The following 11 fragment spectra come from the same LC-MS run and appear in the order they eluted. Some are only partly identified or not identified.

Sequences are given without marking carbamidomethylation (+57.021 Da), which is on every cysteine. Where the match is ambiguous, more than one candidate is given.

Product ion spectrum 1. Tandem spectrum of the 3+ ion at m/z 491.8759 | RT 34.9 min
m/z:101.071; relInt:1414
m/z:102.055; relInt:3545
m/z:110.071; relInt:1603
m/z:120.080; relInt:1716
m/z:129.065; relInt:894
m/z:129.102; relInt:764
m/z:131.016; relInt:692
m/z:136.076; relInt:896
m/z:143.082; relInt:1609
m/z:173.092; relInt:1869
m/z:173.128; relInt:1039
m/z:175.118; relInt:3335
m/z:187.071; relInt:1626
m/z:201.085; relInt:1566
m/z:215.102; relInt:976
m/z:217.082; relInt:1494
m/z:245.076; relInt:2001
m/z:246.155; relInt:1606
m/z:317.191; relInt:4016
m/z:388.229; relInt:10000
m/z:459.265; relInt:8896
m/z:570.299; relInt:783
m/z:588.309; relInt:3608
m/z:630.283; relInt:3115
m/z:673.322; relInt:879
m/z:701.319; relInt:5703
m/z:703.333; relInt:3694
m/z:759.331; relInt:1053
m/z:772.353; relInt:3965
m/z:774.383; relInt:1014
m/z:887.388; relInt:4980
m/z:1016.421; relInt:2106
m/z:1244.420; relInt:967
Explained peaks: no assignments
Top candidate: no peptide assigned
Neutral mass: 1472.606 Da
Part of the spectrum fits: GASREEAADEAAAAR (3+), giving b2 129.07, y1 175.12, y2 246.16, y3 317.19, y4 388.23, y5 459.27, y6 588.31, b6 630.28, b7 701.32, y7 703.33, b9 887.39, b10 1016.42

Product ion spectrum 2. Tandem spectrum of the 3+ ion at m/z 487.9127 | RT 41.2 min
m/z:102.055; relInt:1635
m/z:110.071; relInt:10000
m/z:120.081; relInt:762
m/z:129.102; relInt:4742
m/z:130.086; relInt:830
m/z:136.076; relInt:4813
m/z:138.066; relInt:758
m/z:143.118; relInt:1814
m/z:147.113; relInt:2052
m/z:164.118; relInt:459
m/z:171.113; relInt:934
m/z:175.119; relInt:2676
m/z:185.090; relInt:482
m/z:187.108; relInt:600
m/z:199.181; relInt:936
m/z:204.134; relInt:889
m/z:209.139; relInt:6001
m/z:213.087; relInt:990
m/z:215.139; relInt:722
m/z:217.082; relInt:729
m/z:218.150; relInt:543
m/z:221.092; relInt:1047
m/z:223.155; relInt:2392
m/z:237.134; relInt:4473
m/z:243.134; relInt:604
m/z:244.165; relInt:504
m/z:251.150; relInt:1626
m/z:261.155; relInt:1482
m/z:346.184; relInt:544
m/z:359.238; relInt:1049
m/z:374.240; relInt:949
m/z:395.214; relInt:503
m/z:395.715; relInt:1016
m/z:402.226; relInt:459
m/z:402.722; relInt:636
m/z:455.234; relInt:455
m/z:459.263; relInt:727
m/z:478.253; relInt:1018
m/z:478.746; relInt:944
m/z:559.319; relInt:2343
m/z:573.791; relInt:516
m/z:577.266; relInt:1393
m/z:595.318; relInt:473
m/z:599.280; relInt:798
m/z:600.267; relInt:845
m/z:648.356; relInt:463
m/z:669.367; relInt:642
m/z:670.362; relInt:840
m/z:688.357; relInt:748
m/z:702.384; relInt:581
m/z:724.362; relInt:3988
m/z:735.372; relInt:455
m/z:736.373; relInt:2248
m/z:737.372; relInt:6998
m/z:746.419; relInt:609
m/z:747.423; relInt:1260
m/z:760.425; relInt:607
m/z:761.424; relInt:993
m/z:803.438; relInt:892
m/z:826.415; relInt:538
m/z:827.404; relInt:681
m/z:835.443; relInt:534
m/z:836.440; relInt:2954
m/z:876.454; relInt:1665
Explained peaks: no assignments
Top candidate: none found
Neutral mass: 1460.716 Da

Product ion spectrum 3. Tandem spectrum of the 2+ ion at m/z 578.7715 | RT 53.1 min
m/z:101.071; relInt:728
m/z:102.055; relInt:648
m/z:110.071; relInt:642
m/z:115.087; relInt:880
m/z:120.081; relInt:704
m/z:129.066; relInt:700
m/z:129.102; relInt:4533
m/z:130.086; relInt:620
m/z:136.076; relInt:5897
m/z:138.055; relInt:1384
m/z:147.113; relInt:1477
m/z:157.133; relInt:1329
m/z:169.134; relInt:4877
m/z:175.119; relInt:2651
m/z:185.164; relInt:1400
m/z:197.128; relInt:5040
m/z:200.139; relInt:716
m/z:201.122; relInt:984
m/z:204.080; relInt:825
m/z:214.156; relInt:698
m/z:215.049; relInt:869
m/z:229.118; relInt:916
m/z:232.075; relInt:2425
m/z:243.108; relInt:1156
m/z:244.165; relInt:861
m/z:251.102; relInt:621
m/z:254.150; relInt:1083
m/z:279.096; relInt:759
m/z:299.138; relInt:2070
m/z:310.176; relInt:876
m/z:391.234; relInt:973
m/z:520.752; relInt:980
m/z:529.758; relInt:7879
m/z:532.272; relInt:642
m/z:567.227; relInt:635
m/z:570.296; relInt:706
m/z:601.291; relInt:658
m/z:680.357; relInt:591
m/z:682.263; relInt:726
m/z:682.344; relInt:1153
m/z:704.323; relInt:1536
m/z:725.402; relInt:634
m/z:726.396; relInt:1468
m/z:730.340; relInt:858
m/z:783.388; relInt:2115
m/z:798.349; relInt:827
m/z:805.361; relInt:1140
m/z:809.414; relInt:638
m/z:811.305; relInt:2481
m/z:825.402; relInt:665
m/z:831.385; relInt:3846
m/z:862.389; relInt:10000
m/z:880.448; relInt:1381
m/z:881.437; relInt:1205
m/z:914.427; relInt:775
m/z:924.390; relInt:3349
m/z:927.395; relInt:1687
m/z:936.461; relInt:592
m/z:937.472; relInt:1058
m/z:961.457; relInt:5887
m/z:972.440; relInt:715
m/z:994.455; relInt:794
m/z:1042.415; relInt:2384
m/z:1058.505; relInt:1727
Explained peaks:
a2: 101.07
b2: 129.07
y1-H2O: 129.10
y1-NH3: 130.09
immonium Y: 136.08
y1: 147.11
b3: 243.11
y2: 310.18
y6: 682.34
y7: 783.39
y8: 914.43
Top candidate: AGNMTGLSDYK, probability 0.85
Calculated mass: 1155.5230 Da | Neutral mass: 1155.528 Da | Residues the ladder does not order: A1-G2, G6-D9

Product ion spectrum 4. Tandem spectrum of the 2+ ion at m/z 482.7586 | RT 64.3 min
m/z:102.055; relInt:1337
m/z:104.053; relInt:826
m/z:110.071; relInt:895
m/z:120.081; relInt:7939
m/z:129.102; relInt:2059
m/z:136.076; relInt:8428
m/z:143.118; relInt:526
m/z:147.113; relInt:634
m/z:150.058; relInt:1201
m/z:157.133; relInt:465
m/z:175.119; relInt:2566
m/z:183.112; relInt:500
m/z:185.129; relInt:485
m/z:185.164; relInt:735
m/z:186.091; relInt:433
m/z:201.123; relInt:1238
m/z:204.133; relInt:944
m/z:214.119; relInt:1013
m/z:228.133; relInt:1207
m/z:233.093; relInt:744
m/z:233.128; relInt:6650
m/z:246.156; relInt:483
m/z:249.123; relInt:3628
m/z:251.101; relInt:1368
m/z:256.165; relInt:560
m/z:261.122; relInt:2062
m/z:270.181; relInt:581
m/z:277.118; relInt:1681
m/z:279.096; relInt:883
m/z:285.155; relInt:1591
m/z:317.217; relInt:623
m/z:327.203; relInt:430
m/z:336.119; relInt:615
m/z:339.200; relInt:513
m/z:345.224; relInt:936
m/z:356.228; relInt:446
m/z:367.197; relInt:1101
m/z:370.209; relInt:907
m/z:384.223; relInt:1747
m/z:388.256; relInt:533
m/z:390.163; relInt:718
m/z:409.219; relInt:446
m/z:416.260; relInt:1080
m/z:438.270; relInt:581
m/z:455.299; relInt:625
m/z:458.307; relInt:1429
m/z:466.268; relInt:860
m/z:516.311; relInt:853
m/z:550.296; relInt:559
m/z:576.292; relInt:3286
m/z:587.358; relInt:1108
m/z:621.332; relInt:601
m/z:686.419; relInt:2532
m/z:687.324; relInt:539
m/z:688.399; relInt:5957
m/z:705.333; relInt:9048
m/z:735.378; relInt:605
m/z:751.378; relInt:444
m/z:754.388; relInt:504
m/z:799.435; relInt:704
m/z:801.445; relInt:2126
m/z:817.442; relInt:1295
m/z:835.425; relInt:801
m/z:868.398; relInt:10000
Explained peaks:
y1-H2O: 129.10
immonium Y: 136.08
y1: 147.11
y2: 204.13
a2: 251.10
b2: 279.10
y3: 317.22
b3: 336.12
y4: 388.26
y5: 516.31
y7: 686.42
y8: 801.45
Top candidate: YDGLQALGK, probability 0.98
Calculated mass: 963.5025 Da | Neutral mass: 963.503 Da | Residues the ladder does not order: none
Probably mixed in: FETEIAVR (2+), giving y1 175.12, b2 277.12, y3 345.22, y4 458.31, y6 688.40, y7 817.44

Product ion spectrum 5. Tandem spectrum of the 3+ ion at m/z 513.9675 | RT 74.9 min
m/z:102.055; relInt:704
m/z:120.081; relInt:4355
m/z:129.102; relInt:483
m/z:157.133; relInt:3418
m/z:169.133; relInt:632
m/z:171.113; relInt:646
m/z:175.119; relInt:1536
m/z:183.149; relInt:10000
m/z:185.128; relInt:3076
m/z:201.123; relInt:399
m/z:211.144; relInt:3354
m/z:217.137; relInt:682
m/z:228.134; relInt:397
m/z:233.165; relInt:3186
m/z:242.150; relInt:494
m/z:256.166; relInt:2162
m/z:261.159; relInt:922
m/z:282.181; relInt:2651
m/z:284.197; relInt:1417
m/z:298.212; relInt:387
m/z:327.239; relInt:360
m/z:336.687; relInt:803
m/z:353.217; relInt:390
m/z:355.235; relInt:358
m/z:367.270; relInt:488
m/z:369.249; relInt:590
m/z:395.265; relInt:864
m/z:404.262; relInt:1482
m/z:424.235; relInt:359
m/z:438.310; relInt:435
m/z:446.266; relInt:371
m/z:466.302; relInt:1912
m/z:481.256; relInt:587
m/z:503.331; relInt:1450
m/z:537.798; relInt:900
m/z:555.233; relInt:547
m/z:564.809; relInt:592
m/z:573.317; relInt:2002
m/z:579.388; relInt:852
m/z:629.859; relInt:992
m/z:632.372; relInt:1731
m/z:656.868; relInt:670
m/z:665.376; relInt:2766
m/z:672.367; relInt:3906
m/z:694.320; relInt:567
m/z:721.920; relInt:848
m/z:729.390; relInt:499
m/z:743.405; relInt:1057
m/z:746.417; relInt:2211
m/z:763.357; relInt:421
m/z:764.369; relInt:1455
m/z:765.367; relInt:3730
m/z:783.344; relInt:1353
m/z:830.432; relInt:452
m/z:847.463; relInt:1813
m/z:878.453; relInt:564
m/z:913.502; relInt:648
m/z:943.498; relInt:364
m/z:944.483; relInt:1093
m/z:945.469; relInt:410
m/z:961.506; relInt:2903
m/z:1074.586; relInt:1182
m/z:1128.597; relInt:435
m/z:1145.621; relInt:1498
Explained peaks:
y1: 175.12
b3: 256.17
b4: 369.25
a5: 438.31
b5: 466.30
y8^2: 481.26
y9^2: 537.80
b6: 579.39
y8-H2O: 943.50
y8-NH3: 944.48
y8: 961.51
y9: 1074.59
Top candidate: VVGLPISDSLRDLR, probability 0.55
Neutral mass: 1538.881 Da
Probably mixed in: LGLAPEALSR (2+), giving b2 171.11, b3 284.20, b4 355.24, y6 672.37, y7 743.41

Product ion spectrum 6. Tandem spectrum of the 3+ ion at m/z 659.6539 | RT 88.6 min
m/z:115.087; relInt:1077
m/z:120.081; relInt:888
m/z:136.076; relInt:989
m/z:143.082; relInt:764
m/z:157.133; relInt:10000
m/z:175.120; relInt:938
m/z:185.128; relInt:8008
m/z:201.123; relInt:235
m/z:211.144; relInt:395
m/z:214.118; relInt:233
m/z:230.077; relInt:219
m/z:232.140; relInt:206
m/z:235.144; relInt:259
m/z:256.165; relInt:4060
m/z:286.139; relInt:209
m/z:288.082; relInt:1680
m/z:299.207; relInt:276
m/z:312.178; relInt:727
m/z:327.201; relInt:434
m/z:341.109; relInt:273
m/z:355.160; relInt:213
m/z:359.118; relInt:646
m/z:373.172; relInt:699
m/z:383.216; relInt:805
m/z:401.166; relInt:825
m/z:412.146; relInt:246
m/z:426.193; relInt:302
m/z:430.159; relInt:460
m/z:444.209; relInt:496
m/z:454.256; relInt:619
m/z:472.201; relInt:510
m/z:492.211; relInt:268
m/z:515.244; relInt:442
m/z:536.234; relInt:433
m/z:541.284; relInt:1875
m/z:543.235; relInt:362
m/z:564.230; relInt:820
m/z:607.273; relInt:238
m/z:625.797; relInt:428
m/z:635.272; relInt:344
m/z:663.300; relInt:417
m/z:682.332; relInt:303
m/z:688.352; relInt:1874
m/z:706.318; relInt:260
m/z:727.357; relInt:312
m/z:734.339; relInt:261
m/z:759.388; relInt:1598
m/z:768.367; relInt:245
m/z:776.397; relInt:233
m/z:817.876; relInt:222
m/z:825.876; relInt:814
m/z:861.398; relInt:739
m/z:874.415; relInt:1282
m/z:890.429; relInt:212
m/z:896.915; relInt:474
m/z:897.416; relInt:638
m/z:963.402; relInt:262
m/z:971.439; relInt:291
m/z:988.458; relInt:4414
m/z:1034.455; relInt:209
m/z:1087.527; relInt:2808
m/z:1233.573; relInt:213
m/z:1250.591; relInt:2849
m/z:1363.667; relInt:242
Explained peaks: no assignments
Top candidate: no peptide assigned
Neutral mass: 1975.940 Da

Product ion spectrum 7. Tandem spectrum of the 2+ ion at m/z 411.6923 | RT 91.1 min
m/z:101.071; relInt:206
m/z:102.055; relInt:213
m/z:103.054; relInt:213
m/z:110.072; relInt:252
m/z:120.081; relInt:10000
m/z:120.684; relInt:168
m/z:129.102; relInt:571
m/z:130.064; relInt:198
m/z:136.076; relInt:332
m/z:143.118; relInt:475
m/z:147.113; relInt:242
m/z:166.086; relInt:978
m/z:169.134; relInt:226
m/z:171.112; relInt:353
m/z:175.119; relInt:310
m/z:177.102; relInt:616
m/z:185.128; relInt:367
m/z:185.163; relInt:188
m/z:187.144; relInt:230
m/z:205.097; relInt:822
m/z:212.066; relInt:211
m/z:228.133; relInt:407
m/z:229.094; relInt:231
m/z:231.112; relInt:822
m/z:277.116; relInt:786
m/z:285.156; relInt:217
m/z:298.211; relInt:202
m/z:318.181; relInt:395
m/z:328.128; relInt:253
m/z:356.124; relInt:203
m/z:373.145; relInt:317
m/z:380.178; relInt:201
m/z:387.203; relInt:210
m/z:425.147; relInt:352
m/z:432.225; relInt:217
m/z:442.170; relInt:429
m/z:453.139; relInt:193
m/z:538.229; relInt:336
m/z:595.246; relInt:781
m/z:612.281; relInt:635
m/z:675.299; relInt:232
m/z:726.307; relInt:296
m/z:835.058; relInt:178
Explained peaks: no assignments
Top candidate: no confident match
Neutral mass: 821.370 Da

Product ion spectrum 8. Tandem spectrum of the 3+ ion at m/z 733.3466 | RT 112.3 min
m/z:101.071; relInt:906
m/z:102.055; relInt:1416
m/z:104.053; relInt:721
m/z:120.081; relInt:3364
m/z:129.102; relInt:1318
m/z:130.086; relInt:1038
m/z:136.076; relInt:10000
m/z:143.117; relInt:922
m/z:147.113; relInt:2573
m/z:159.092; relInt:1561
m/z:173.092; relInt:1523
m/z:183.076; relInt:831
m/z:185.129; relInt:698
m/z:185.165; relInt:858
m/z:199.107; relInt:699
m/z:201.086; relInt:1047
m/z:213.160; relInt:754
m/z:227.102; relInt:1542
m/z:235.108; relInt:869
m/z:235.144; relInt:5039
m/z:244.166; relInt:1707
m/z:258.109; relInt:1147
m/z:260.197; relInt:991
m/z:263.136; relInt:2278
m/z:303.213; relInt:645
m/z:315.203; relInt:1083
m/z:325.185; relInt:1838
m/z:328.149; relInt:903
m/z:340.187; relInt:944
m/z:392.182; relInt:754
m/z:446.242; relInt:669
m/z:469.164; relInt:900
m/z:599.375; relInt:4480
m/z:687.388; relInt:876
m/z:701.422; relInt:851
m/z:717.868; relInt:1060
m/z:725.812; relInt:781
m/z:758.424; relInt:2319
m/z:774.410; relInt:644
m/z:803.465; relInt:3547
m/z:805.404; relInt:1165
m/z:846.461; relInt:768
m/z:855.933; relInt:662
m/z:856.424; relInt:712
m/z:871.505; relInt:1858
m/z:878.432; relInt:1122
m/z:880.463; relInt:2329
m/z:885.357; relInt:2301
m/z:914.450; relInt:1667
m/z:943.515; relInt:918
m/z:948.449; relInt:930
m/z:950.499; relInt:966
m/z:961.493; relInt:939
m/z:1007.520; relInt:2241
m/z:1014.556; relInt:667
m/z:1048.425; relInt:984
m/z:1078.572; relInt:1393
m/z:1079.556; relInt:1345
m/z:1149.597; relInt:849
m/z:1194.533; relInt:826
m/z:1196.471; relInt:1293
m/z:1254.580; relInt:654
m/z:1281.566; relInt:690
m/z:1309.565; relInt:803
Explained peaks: no assignments
Top candidate: unknown
Neutral mass: 2197.018 Da
Part of the spectrum fits: YVEGGSYEYAAGM(+15.99)GFPELIK (3+), giving y1 147.11, y2 260.20, b3 392.18, y5 599.38, y7 803.47, b8 885.36, y8 950.50, y9 1007.52, b9 1048.43, y11 1149.60

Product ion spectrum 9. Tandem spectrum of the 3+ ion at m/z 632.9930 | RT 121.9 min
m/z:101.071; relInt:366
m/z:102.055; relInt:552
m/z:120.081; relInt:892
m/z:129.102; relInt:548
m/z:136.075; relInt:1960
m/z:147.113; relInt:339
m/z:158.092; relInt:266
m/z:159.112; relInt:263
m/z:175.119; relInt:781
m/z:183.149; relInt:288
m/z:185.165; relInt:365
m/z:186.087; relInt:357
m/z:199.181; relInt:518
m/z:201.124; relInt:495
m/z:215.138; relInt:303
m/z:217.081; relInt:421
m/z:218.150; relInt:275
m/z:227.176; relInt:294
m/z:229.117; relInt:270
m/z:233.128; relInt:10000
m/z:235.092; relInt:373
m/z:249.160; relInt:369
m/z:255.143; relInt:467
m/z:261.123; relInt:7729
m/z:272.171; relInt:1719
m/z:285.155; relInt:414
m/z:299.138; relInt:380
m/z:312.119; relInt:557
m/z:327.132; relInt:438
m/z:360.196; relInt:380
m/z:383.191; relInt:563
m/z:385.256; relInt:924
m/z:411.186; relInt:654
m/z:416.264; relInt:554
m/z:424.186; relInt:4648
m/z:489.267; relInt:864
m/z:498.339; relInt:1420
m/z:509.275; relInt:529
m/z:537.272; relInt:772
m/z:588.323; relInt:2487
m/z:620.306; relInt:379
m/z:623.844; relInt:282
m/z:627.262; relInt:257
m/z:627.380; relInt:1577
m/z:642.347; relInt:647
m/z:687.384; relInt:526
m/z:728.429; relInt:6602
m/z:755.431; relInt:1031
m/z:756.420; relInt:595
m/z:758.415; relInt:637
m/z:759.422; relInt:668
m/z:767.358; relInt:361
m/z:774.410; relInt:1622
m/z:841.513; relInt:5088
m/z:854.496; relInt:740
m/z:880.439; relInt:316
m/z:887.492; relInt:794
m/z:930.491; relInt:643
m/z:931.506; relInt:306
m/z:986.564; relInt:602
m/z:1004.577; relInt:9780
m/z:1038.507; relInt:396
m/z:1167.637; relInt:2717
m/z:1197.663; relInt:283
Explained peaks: no assignments
Top candidate: none found
Neutral mass: 1895.957 Da

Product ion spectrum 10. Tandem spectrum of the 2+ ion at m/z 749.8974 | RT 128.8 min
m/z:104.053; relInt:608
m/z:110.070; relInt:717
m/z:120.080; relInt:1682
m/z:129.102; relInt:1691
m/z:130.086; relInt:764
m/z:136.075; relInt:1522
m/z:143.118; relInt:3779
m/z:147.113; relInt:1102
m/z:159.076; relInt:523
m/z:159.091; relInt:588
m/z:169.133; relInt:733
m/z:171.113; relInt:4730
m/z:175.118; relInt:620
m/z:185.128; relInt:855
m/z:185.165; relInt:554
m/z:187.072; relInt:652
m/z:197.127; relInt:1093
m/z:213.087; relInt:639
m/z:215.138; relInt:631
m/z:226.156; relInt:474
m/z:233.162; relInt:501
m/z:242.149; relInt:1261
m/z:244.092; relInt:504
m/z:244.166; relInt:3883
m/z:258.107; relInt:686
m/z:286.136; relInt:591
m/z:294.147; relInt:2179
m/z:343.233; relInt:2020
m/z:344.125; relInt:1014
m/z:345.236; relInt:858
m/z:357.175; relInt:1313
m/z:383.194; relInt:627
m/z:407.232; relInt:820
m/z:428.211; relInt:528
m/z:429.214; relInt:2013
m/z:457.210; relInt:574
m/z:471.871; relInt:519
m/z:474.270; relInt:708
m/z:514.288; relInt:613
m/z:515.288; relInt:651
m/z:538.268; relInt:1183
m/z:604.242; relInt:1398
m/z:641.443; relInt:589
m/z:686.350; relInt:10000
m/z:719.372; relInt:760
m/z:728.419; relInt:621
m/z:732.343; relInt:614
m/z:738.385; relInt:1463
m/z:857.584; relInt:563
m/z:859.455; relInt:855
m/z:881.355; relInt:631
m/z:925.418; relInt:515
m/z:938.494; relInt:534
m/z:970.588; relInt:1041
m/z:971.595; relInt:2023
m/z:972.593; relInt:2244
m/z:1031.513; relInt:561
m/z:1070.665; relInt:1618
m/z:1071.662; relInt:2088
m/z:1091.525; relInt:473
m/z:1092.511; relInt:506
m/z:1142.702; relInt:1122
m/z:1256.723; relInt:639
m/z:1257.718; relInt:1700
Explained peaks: no assignments
Top candidate: unknown
Neutral mass: 1497.780 Da

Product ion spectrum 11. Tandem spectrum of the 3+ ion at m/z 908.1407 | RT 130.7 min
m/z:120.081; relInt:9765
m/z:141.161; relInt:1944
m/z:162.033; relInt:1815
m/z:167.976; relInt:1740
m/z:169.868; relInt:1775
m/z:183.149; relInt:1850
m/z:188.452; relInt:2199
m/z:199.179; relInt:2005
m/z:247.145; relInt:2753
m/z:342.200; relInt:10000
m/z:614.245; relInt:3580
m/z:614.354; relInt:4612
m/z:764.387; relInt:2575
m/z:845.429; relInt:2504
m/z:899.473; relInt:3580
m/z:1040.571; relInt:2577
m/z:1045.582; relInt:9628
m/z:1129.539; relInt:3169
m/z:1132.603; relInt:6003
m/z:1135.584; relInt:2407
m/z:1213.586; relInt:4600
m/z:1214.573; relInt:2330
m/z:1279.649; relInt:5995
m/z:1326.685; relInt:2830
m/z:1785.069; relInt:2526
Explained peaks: no assignments
Top candidate: unidentified
Neutral mass: 2721.400 Da

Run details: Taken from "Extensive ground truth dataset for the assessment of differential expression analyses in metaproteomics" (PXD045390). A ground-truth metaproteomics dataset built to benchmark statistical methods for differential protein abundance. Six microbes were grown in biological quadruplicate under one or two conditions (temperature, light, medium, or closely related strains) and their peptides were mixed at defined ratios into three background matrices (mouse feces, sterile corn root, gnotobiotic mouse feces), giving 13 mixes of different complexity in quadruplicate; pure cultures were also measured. The peptides result from digestion with trypsin. Data were collected with HCD fragmentation on Orbitrap Exploris 480.